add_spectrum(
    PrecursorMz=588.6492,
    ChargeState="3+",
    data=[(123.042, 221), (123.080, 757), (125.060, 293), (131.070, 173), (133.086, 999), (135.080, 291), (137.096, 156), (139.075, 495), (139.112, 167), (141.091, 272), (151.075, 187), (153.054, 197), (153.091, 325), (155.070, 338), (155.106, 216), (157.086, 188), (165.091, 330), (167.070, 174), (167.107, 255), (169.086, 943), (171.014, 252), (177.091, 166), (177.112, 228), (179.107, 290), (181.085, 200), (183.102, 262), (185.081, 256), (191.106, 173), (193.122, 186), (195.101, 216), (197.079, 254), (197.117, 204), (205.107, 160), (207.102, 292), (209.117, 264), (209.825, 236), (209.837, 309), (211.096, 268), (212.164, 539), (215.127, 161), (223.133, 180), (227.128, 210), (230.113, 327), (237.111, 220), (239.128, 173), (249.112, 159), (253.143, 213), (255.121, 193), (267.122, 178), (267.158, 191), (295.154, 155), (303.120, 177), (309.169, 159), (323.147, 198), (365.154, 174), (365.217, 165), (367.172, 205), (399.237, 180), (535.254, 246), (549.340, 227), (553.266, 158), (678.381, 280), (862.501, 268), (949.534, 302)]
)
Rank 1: TQVFNAGPSAIEALFAK
Estimated probability: 90%
Molecular formula: C81H126N20O24
Error: +0.2 ppm
Backbone bonds with an ion: 6 of 16
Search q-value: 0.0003
From protein: ABC uptake transporter, substrate-binding protein (NVIE_024150, A0A060HND3)
Protein positions: 88-104
Taxon: Nitrososphaera viennensis
Neutral mass: 1762.926 Da
Ion assignments: 365.22 = y3+, 549.34 = y5+, 678.38 = y6+, 862.50 = y8+, 949.53 = y9+, 230.11 = b2+

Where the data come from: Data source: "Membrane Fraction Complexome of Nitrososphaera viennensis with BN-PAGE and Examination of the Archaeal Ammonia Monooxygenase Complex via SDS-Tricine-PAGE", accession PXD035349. The analysed material came from Nitrososphaera viennensis EN76. Conditions of this sample: strain: EN76; material: membrane fraction; medium: freshwater medium with ammonium chloride and pyruvate; setting: continuous bioreactor culture; extract: n-dodecyl-beta-D-maltoside solubilised membrane proteins, gel bands. The digest was prepared with trypsin. Mass spectrometer used: Q Exactive HF. The software merged each recognised isotope cluster into one peak at charge 1.